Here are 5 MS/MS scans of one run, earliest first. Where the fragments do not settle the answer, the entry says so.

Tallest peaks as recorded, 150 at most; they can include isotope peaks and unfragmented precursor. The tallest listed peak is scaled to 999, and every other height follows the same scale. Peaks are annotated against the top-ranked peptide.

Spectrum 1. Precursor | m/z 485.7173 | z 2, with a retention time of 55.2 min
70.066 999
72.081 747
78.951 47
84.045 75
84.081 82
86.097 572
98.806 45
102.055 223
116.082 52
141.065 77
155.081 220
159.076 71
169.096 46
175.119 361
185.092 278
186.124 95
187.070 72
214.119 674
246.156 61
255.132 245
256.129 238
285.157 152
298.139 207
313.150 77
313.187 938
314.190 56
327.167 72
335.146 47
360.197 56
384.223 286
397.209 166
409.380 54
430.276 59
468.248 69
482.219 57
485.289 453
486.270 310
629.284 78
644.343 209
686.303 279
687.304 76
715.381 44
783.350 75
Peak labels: 70.066 Imm-P, 159.076 a2, 175.119 y1, 187.070 b2, 256.129 a3, 335.146 y2, 482.219 y3, 629.284 y4, 686.303 y5, 687.304 y5 isotope, 783.350 y6
Top candidate: ADPGFFC[Carbamidomethyl]R as its M+1 isotope
Estimated probability: 0.90
Next best: -
Molecular formula: C43H60N12O12S
Matched intensity: 26%

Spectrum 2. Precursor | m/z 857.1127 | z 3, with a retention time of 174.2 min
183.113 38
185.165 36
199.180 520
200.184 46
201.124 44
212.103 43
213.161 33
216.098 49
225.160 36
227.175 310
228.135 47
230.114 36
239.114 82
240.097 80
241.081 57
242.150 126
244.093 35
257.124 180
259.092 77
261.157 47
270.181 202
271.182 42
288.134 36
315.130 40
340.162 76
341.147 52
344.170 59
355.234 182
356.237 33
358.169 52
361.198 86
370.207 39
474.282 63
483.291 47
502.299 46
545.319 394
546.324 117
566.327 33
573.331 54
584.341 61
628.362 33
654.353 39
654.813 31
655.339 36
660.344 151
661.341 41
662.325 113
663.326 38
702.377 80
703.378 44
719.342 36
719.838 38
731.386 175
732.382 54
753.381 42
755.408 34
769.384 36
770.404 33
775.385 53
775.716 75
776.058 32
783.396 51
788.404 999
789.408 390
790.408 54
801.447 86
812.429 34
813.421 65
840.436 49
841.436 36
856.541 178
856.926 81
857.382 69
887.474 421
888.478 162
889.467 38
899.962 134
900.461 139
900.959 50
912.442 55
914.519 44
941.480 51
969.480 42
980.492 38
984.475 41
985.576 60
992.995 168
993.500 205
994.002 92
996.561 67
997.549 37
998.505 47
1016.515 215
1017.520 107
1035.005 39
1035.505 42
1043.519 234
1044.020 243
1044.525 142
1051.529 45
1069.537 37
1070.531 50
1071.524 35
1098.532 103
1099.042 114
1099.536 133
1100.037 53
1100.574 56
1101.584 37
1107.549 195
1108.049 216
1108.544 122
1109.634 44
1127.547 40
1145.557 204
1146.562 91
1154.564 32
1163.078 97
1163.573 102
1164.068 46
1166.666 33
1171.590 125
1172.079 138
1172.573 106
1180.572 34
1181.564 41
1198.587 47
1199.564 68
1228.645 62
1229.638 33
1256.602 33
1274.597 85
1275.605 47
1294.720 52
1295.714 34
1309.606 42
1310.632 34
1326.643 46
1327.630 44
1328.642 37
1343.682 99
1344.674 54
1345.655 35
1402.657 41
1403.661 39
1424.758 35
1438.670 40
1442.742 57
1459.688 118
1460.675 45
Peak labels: nothing assigned
Top candidate: no reliable match

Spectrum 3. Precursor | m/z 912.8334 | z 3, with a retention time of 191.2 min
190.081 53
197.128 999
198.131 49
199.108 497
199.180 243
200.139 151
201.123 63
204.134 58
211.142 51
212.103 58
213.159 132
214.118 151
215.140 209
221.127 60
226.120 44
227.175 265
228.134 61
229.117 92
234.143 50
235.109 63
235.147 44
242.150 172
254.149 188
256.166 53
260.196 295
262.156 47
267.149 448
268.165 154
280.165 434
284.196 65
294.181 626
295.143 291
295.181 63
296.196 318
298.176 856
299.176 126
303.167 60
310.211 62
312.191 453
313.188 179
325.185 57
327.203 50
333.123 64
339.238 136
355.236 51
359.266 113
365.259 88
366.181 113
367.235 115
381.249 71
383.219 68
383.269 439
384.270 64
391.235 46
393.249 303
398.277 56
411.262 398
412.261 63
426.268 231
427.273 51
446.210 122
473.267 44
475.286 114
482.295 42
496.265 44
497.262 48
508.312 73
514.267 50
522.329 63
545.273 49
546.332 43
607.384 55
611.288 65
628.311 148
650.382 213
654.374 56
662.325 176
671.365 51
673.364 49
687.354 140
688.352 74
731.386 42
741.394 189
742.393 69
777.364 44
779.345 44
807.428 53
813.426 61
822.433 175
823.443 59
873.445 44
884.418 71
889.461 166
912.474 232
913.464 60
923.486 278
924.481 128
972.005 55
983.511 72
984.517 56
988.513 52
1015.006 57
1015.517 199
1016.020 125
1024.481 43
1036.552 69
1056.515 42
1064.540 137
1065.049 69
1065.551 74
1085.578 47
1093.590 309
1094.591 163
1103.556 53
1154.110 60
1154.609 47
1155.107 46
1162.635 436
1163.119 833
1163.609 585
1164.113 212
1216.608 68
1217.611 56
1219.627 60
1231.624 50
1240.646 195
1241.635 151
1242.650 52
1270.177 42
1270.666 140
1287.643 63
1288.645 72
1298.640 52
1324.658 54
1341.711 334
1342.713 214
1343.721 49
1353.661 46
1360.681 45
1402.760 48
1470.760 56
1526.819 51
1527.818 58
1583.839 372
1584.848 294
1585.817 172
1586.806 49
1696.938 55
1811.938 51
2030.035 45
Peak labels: 197.128 b2, 198.131 b2 isotope, 199.108 internal-PT, 201.123 internal-N[Deamidated]I-CO, 211.142 internal-LP, 213.159 internal-VL, 215.140 internal-TL, 228.134 internal-IGG, 229.117 internal-N[Deamidated]I, 260.196 y2, 280.165 b3-H2O, 294.181 internal-PTL-H2O, 295.181 internal-PTL-H2O isotope, 296.196 internal-PVV, 298.176 b3, 299.176 b3 isotope, 310.211 internal-LPV, 312.191 internal-PTL, 359.266 y3, 393.249 b4-H2O, 411.262 b4, 508.312 b5, 514.267 internal-PVVSM, 522.329 y4, 607.384 b6, 650.382 y5, 671.365 y12 2+, 813.426 b16-NH3 2+, 822.433 y7, 823.443 y7 isotope, 923.486 y8, 972.005 y18 2+, 1015.517 y19 2+, 1016.020 y19 2+ isotope, 1036.552 y9, 1093.590 y10, 1094.591 y10 isotope, 1154.110 y22-H2O 2+, 1154.609 y22-H2O 2+ isotope, 1155.107 y22-H2O 2+ 2nd isotope, 1163.119 y22 2+, 1240.646 y11, 1270.177 y24 2+, 1324.658 y12-NH3, 1341.711 y12, 1342.713 y12 isotope, 1343.721 y12 2nd isotope, 1526.819 y14, 1527.818 y14 isotope, 1583.839 y15, 1584.848 y15 isotope, 1696.938 y16, 1811.938 y17, 2030.035 y19
Top candidate: VPTLPVVSMN[Deamidated]IGGKTFGLTGDQYVLK as its M+1 isotope
Estimated probability: 0.90
Next best: -
Molecular formula: C125H203N29O37S
Matched intensity: 52%

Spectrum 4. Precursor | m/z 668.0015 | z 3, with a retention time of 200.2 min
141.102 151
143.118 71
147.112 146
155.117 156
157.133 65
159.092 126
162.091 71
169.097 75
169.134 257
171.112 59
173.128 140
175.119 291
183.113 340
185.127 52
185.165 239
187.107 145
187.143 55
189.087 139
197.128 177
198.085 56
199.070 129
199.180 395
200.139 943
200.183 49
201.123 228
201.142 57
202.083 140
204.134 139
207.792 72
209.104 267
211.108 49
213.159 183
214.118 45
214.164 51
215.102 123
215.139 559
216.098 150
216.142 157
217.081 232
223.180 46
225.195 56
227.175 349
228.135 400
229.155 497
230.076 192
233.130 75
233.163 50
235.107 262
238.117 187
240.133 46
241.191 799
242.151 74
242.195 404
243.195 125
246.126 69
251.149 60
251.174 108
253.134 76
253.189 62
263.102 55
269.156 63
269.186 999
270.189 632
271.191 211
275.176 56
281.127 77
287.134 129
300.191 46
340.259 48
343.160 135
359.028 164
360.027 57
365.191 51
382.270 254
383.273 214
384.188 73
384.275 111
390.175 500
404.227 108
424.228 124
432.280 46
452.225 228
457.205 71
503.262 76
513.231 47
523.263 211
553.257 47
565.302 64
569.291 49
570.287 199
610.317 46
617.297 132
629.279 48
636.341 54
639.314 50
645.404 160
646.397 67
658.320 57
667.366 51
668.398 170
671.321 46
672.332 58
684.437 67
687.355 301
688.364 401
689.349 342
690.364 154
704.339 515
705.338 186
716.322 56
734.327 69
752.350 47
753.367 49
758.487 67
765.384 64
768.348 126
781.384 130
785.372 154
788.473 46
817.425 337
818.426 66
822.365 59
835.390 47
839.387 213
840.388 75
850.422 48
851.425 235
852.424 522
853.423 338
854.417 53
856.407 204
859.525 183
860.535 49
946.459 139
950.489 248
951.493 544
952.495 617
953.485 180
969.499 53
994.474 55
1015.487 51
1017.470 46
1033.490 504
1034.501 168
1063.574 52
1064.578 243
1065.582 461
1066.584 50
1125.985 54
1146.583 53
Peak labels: 200.139 a2, 201.142 a2 isotope, 211.108 b2-NH3, 228.135 b2, 235.107 y2-H2O, 287.134 internal-SQA, 343.160 b3, 365.191 internal-NLH, 390.175 y3, 452.225 internal-SNLH, 457.205 b4, 503.262 y4, 553.257 b5-NH3, 570.287 b5, 617.297 y5, 639.314 b6-H2O, 704.339 y6, 705.338 y6 isotope, 768.348 b7-NH3, 785.372 b7, 817.425 y7, 818.426 y7 isotope, 839.387 b8-NH3, 840.388 b8-NH3 isotope, 856.407 b8, 946.459 y8, 951.493 b9-H2O, 952.495 b9-H2O isotope, 969.499 b9, 1015.487 y9-H2O, 1033.490 y9, 1034.501 y9 isotope, 1146.583 y10
Top candidate: NLDNLSQALSELSNLHAY
Estimated probability: 0.99
Next best: -
Molecular formula: C86H136N24O31
Matched intensity: 29%
Specificity: one end was not made by the enzyme

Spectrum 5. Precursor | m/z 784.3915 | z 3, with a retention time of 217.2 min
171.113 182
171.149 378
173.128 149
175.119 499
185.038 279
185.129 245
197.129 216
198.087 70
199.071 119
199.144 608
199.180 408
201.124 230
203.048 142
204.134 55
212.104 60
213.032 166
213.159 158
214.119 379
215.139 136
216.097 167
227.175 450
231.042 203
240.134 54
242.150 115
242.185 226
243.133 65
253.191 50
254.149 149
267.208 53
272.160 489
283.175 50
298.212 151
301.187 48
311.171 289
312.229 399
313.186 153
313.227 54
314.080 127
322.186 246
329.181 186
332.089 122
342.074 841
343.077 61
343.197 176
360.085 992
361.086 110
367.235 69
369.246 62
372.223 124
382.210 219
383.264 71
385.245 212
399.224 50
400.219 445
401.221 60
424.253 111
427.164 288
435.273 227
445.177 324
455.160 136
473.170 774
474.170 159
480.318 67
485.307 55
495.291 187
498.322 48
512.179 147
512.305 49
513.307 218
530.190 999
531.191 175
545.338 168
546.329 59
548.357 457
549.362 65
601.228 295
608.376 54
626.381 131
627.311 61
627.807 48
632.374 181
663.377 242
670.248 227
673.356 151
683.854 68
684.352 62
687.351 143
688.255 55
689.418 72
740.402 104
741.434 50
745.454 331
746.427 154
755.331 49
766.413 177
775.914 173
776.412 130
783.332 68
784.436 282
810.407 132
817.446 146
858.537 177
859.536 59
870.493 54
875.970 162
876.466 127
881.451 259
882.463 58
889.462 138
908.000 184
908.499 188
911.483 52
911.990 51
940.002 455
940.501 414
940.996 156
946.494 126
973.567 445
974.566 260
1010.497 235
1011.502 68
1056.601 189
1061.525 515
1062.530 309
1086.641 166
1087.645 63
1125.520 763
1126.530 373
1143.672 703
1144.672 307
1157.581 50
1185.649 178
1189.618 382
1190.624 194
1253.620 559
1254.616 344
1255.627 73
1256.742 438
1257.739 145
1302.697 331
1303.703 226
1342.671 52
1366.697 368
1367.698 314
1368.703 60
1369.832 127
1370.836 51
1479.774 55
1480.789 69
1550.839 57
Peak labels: 171.113 internal-LG, 173.128 internal-SL-CO, 175.119 y1, 185.129 internal-LA, 198.087 internal-GAS-H2O, 199.180 internal-IL-CO, 201.124 internal-SL, 203.048 a2, 213.032 b2-H2O, 215.139 internal-EL-CO, 216.097 internal-GAS, 227.175 internal-IL, 231.042 b2, 242.150 internal-LGA, 242.185 internal-LK, 243.133 internal-EL, 254.149 internal-ASL-H2O, 272.160 internal-ASL, 298.212 internal-LAI, 322.186 y2, 329.181 internal-LGAS, 332.089 a3, 342.074 b3-H2O, 343.077 b3-H2O isotope, 343.197 internal-ASLA, 360.085 b3, 361.086 b3 isotope, 385.245 internal-SLAI, 435.273 y3, 445.177 a4, 455.160 b4-H2O, 473.170 b4, 474.170 b4 isotope, 512.179 b5-H2O, 530.190 b5, 531.191 b5 isotope, 548.357 y4, 549.362 y4 isotope, 601.228 b6, 627.311 y10 2+, 627.807 y10 2+ isotope, 663.377 y5, 670.248 b7-H2O, 683.854 y11 2+, 684.352 y11 2+ isotope, 688.255 b7, 740.402 y12 2+, 775.914 y13 2+, 776.412 y13 2+ isotope, 810.407 y6, 875.970 y15 2+, 876.466 y15 2+ isotope, 881.451 y7, 908.000 y17-CH4SO 2+, 908.499 y17-CH4SO 2+ isotope, 911.483 y16 2+, 911.990 y16 2+ isotope, 940.002 y17 2+, 940.501 y17 2+ isotope, 940.996 y17 2+ 2nd isotope, 946.494 y8-CH4SO, 1010.497 y8, 1011.502 y8 isotope, 1061.525 y9-CH4SO, 1062.530 y9-CH4SO isotope, 1125.520 y9, 1126.530 y9 isotope, 1189.618 y10-CH4SO, 1190.624 y10-CH4SO isotope, 1253.620 y10, 1254.616 y10 isotope, 1255.627 y10 2nd isotope, 1302.697 y11-CH4SO, 1303.703 y11-CH4SO isotope, 1366.697 y11, 1367.698 y11 isotope, 1368.703 y11 2nd isotope, 1479.774 y12, 1480.789 y12 isotope, 1550.839 y13
Top candidate: C[Pyro-carbamidomethyl]SELGASLAILKDEAM[Oxidation]DLLFR
Estimated probability: 0.75
Next best: -

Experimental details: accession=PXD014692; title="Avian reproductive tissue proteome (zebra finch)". The sample analysed here came from Taeniopygia guttata. The study characterises the germline-restricted chromosome (GRC) of the zebra finch and tests whether GRC-linked gene paralogs are translated. Testes from seven males and ovaries from two females were analysed by gel-fractionated shotgun proteomics, searching for peptides specific to GRC-linked versus autosomal paralogs. Recorded for this sample: run type: fraction series; extract: RIPA buffer protein extract, SDS-PAGE in-gel tryptic digest. The proteins were cleaved with trypsin. Instrument = Q Exactive; fragmentation = HCD.